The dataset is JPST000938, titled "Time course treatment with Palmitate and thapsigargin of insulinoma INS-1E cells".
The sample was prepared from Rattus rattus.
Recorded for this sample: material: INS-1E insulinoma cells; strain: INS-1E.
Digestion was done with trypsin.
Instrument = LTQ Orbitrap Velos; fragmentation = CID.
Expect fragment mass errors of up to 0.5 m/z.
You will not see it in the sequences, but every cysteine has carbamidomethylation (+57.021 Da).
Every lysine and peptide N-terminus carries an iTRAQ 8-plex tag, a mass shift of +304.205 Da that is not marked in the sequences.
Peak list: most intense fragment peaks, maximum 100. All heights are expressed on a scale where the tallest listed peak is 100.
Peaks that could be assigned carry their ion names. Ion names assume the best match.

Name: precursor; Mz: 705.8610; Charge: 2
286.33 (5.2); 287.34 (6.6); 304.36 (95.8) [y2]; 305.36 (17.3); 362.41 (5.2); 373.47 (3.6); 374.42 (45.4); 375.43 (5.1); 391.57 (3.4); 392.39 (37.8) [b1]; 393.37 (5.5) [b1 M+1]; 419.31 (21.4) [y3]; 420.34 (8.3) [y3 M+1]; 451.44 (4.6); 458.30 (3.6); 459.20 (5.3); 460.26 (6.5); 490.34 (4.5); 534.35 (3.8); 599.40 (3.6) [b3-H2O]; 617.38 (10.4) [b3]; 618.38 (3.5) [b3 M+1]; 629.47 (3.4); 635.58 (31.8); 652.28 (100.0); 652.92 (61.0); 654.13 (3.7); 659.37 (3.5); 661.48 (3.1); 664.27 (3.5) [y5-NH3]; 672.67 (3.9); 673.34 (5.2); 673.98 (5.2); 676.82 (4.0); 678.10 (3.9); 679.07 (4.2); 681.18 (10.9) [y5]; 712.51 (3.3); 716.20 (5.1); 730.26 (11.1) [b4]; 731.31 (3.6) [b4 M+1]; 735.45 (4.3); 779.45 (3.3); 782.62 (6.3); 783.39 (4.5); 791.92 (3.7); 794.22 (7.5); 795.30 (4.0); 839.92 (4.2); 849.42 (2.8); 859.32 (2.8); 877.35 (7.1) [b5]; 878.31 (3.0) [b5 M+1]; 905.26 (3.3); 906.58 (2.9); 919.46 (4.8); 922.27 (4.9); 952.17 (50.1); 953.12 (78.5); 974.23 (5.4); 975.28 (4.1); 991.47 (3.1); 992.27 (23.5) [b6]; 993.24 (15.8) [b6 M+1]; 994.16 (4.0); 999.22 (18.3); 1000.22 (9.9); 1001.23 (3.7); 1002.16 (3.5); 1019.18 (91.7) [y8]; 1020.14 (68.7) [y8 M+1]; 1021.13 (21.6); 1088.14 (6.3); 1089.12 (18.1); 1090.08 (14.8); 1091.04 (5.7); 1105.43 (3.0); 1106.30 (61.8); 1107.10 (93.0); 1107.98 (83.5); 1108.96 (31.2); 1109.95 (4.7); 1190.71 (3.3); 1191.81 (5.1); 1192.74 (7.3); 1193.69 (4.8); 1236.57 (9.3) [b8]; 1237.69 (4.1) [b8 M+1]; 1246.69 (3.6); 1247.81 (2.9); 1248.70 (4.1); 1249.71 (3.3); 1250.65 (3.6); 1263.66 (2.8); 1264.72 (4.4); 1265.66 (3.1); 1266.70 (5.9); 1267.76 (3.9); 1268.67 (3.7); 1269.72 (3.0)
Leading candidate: SPQIFDDER
Confidence: 99%
Competing matches: none
Modified residues: only the fixed ones | Molecular formula: C54[13C]7H95N16[15N]O21 | Calculated monoisotopic mass: 1409.7094 Da | Matched intensity: 30% | Cleavages seen: 7 of 8 | From protein: Unconventional myosin-Id (Myo1d, Q63357) | Residues: 597-605 | Observed mass: 1409.707 Da | Residues whose order the peaks leave open: P2-Q3